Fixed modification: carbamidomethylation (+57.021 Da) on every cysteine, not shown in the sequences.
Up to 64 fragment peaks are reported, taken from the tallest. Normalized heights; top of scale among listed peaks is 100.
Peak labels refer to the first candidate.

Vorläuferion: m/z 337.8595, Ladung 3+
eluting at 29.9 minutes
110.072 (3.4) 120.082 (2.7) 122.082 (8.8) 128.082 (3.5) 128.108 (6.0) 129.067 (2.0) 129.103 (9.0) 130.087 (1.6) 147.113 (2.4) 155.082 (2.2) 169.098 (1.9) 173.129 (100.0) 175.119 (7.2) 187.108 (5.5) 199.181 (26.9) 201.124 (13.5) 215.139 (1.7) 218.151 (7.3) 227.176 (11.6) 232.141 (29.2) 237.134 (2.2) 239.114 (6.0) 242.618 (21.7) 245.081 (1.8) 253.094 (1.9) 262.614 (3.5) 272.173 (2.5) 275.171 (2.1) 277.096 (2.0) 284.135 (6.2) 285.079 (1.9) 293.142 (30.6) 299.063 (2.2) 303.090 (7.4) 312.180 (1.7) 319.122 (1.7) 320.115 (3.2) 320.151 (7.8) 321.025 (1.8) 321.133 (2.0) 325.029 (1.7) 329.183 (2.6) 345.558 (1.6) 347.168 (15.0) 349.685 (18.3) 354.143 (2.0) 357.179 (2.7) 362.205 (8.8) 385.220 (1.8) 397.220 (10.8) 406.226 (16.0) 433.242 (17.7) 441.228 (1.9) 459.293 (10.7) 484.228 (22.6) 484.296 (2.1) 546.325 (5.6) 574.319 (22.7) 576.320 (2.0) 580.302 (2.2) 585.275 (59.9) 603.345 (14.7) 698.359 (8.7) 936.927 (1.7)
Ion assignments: y1+ = 175.119, y2+ = 232.141, y3+ = 347.168, y4+ = 484.228, y4++ = 242.618, y5+ = 585.275, y5++ = 293.142, y6+ = 698.359, y6++ = 349.685, y7++ = 406.226, b2+ = 201.124, y5-H2O++ = 284.135, y7-H2O++ = 397.220, a2+ = 173.129, int. IL-CO = 199.181, int. LT = 215.139, int. IL = 227.176, int. TH = 239.114, int. HD = 253.094, int. THD = 354.143, Imm-H = 110.072
Likeliest peptide: SILLTHDGR 99%
Modifications: none
Molecular formula: C43H74N14O14
Error: +5.7 ppm
Matched intensity: 68%
Backbone bonds with an ion: 7 of 8
Protein match: Serine/threonine-protein kinase PAK 4 (PAK4, O96013)
Residues: 445-453
Observed mass: 1010.557 Da

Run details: This sample is of Homo sapiens origin. Fragmentation: HCD.